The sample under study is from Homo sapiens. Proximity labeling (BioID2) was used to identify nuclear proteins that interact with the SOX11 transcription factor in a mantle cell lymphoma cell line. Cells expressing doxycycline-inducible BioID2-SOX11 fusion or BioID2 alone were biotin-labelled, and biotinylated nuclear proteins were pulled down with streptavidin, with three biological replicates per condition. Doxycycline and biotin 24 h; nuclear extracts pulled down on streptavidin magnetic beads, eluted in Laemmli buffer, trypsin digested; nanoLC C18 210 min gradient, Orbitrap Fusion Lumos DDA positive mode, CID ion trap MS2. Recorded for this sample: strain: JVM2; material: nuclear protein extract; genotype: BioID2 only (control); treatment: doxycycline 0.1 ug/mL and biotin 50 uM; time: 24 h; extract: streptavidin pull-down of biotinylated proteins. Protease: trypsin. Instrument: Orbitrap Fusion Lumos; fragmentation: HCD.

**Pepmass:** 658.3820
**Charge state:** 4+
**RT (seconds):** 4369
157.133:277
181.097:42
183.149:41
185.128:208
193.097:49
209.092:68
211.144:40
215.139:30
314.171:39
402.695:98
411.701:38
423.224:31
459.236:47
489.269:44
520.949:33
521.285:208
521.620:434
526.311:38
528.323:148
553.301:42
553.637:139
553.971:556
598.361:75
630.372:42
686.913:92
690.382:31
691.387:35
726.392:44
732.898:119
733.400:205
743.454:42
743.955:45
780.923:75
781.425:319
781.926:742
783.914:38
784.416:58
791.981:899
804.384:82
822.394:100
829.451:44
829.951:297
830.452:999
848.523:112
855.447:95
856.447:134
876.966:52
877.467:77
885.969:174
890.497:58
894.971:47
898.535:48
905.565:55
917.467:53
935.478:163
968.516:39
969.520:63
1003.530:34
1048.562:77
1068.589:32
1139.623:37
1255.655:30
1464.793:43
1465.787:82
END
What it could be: {"HPVLC[Carbamidomethyl]QSLLPILVQHITGPVRPR": "90%"}
PTMs: carbamidomethylation on C5; Theoretical neutral mass: 2629.5003 Da; Mass error: -0.5 ppm; Intensity explained: 24%; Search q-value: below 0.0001; Protein match: Myb-binding protein 1A (MYBBP1A, Q9BQG0); Protein's organism: Homo sapiens; Precursor neutral mass: 2629.499 Da; Order not fixed by the main ion series: H1-S7, V13-R23
Fragment matches: 402.695 = b(7)-H2O^2+ | 411.701 = b(7)^2+ | 459.236 = b(8)-H2O^2+ | 528.323 = y(14)^3+ | 630.372 = y(11)^2+ | 686.913 = y(12)^2+ | 743.454 = y(13)^2+ | 743.955 = y(13)^2+ M+1 | 791.981 = y(14)^2+ | 804.384 = b(7)-H2O | 822.394 = b(7) | 848.523 = y(15)^2+ | 917.467 = b(8)-H2O | 935.478 = b(8) | 1048.562 = b(9)
Likely interfering peptide: AIEPPPLDAVIEAEHTLR, 3+, precursor 657.69. Ions: 185.128 = b(2) | 314.171 = b(3) | 526.311 = y(4) | 726.392 = y(6) | 968.516 = y(8)